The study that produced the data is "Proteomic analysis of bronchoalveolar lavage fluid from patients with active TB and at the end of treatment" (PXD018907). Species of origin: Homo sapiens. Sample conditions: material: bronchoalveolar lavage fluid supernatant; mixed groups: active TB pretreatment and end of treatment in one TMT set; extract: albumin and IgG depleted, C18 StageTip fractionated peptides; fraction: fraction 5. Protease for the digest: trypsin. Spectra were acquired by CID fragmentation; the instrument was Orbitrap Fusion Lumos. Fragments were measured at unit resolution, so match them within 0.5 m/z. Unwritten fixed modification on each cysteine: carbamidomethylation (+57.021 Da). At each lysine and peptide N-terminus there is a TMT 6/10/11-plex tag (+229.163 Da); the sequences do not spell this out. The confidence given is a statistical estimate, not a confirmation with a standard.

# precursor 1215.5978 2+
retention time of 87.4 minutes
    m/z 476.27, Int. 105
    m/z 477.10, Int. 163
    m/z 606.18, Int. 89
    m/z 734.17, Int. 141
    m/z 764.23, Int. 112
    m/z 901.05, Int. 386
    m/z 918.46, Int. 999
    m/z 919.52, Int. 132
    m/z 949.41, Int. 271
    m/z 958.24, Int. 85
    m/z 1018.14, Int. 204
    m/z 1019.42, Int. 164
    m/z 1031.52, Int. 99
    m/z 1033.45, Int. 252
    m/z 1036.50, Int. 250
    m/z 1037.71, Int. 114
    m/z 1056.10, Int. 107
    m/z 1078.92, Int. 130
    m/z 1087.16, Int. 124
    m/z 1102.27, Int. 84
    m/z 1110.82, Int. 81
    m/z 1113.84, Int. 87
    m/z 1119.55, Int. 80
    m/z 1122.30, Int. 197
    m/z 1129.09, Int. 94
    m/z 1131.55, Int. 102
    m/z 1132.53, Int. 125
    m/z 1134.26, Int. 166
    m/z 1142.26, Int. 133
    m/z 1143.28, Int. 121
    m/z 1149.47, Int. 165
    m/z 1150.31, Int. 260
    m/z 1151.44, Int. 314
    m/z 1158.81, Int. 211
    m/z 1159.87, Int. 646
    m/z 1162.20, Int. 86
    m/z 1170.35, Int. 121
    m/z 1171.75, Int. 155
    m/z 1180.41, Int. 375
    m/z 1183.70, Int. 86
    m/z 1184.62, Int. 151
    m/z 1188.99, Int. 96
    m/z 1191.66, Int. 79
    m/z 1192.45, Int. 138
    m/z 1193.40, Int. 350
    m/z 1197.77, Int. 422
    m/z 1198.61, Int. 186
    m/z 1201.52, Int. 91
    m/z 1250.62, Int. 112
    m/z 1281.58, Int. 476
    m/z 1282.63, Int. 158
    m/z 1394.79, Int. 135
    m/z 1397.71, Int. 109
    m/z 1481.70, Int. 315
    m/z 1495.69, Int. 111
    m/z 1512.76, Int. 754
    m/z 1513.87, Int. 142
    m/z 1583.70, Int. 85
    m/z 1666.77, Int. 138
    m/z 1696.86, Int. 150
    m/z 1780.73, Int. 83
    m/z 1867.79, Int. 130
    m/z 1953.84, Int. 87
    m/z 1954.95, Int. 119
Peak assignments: 476.27 -> b2 | 477.10 -> y4 | 606.18 -> y5 | 734.17 -> y6 | 918.46 -> y8 | 919.52 -> y8 13C | 949.41 -> b7 | 1019.42 -> b8-NH3 | 1033.45 -> y9 | 1036.50 -> b8 | 1131.55 -> b9-H2O | 1132.53 -> b9-NH3 | 1149.47 -> b9 | 1180.41 -> y10 | 1250.62 -> b10 | 1281.58 -> y11 | 1282.63 -> y11 13C | 1394.79 -> y12 | 1397.71 -> b11 | 1481.70 -> y13 | 1495.69 -> b12-NH3 | 1512.76 -> b12 | 1513.87 -> b12 13C | 1583.70 -> b13 | 1666.77 -> y15 | 1696.86 -> b14 | 1780.73 -> y16 | 1867.79 -> y17 | 1953.84 -> b16 | 1954.95 -> y18
Peptide matches:
* VFSSNGQSITFDAIQEACAR: confident
Modifications: only the fixed ones
Elemental formula: C101[13C]4H165N28[15N]O35S
Mass error: -1.5 ppm
Bond coverage: 14 of 19
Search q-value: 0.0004
Residues whose order the peaks leave open: V1-F2, G6-Q7, A17-R20